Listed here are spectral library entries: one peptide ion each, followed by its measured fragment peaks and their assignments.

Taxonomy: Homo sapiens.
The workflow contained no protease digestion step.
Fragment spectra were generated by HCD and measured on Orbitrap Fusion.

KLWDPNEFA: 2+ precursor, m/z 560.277
84.044, 73 imm(E-H2O)
84.081, 149 imm(K-NH3)
86.096, 136 imm(L/I)
87.055, 42 imm(N)
90.055, 59 y1
98.159, 22
102.055, 103 imm(E)
103.054, 17
110.071, 29
118.086, 26
120.081, 1000 imm(F)
129.102, 132
130.065, 19
132.102, 24
136.076, 23
143.118, 24
159.092, 48 imm(W)
173.477, 17
173.486, 47
187.145, 19
197.165, 27
199.108, 24
212.103, 77 internal-PN
227.176, 17
229.119, 17
233.165, 34
235.075, 20
237.124, 254 y2
242.187, 32 b2
270.160, 22
302.115, 17 internal-WD
324.120, 22
341.146, 96 internal-PNE
344.182, 42
415.199, 18 internal-LWD
425.182, 16
428.229, 16
428.267, 114 b3
442.219, 117 b7^2
456.174, 39 internal-DPNE
493.244, 39
497.286, 21
501.757, 98
515.754, 174 b8^2
525.283, 22 b4-H2O
542.318, 143
543.294, 258 b4
551.275, 56 prec-H2O^2
551.763, 57 prec-NH3^2
554.337, 23
577.262, 66 y5
588.253, 18
640.347, 20 b5
642.253, 24
692.289, 47 y6
754.388, 123 b6
855.433, 26 a7
865.422, 18 b7-H2O
866.406, 34 b7-NH3
878.369, 20 y7
883.328, 21
883.431, 715 b7
884.529, 19
1030.497, 59 b8
Estimated probability: 0.99

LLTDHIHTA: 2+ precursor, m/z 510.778
84.044, 48
84.081, 223
86.096, 1000 imm(L/I)
87.055, 37
88.039, 33 imm(D)
101.071, 38
102.055, 41
110.071, 294 imm(H)
118.086, 106
129.103, 184
136.075, 37
140.119, 86
143.118, 32
156.077, 48
157.134, 41
173.129, 215
173.484, 121
178.135, 37
181.062, 73
191.103, 85 y2
199.181, 365 a2
200.140, 31
201.124, 78
223.156, 46 internal-HI-CO
226.120, 31
227.177, 125 b2
229.119, 41
239.115, 55 internal-HT
251.151, 100 internal-HI
253.094, 35 internal-DH
262.087, 92
310.153, 136 y3-H2O
328.163, 128 y3
336.132, 54 internal-TDH-H2O
354.143, 173 internal-TDH
370.201, 29
379.684, 31
388.689, 37 y7-H2O^2
397.696, 80 y7^2
423.236, 35 y4-H2O
439.232, 39
441.246, 35 y4
445.232, 35 y8-H2O^2
452.220, 31
454.238, 51 y8^2
466.257, 50 b8^2
467.227, 101 internal-LTDH
501.775, 290 prec-H2O^2
552.319, 35 a5
565.274, 32
578.306, 36 y5
580.315, 68 b5
587.572, 47
588.826, 51
604.288, 78
660.359, 57
693.335, 54 y6
705.334, 39
759.429, 98
776.375, 84 y7-H2O
794.385, 262 y7
830.459, 47 b7
904.423, 34
907.471, 36 y8
Estimated probability: 0.99

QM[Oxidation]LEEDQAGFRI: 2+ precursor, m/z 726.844
102.055, 70 imm(E)
110.071, 131
120.080, 282 imm(F)
129.102, 390
136.075, 98
166.097, 78
167.081, 164
173.479, 271
178.049, 72
194.092, 124
195.076, 367
233.165, 102
243.134, 187 internal-LE
244.092, 74 internal-DQ
259.074, 418 b2-NH3
271.176, 68 y2-NH3
276.101, 103 b2
288.203, 178 y2
344.164, 103
372.159, 180 b3-NH3
492.292, 224 y4
516.826, 560
528.805, 84
548.282, 69
549.790, 237
554.233, 75
563.330, 219 y5
565.671, 79
578.303, 137
652.782, 73 b11-NH3^2
661.297, 141 b11^2
685.838, 369
691.388, 329 y6
698.855, 104
702.697, 73
711.923, 98
715.643, 81
716.952, 115
717.837, 1000 prec-H2O^2
723.807, 78
735.208, 74
745.778, 71
752.014, 73
752.614, 93
752.737, 70
764.219, 71
764.655, 72
764.985, 98
766.717, 75
770.402, 72
772.494, 75
781.182, 81
782.723, 94
796.646, 82
800.681, 97
806.414, 319 y7
915.267, 93
917.443, 100 y8-H2O
935.458, 427 y8
951.420, 71
1032.643, 73
1046.490, 69 y9-H2O
1064.501, 476 y9
1177.583, 409 y10
Estimated probability: 0.99

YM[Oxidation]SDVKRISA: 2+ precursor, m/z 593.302
91.057, 61
129.102, 26
136.076, 130 imm(Y)
167.055, 61
173.485, 42
219.113, 21
225.043, 14
230.081, 102
239.095, 192
247.108, 22 b2-CH4SO
266.998, 12
268.978, 29
285.010, 217
299.062, 188
303.021, 39
311.106, 25 b2
337.225, 10 y6^2
344.976, 27
355.070, 1000
371.101, 56
373.081, 150
415.036, 25
418.996, 58
438.252, 11 y8^2
446.272, 19 y4
479.770, 20 y9-CH4SO^2
489.055, 12
511.769, 23 y9^2
561.302, 126 prec-CH4SO^2
574.368, 50 y5
577.128, 20
584.296, 13 prec-H2O^2
602.401, 10
673.436, 57 y6
788.462, 35 y7
804.457, 13
875.494, 152 y8
958.528, 16 y9-CH4SO
Estimated probability: 0.99

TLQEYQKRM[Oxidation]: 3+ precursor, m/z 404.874
86.096, 176 imm(L/I)
87.079, 30
101.071, 220 imm(Q)
102.055, 25 imm(E)
102.347, 24
114.993, 26
129.049, 28
129.102, 68
131.118, 39
131.722, 25
136.075, 403 imm(Y)
142.122, 69
143.118, 70
150.362, 27
166.053, 53 y1
167.081, 42
169.133, 35
173.481, 265
181.097, 44
187.144, 1000 a2
190.982, 36
195.076, 49
202.343, 34
212.103, 87
213.087, 62
215.139, 129 b2
220.071, 37
230.113, 40
240.097, 61
240.134, 44
242.150, 40 internal-LQ
251.047, 62
258.157, 68 y2-CH4SO
268.177, 43
281.143, 45 y4-NH3^2
318.616, 34
371.191, 82 y5^2
386.251, 122 y3-CH4SO
394.708, 58
396.200, 34
396.234, 41
398.870, 49 prec-H2O^3
417.216, 75
420.652, 40
426.706, 65 y6-H2O^2
435.710, 67 y6^2
457.726, 42
458.736, 164
459.230, 195
467.742, 48 y7-CH4SO^2
482.223, 58
483.717, 40
490.735, 255 y7-H2O^2
491.229, 370 y7-NH3^2
497.283, 57
499.740, 653 y7^2
514.310, 83 y4-CH4SO
556.281, 103 y8^2
578.306, 57 y4
677.373, 221 y5-CH4SO
741.373, 71 y5
806.416, 115 y6-CH4SO
870.417, 55 y6
880.046, 41
Estimated probability: 0.99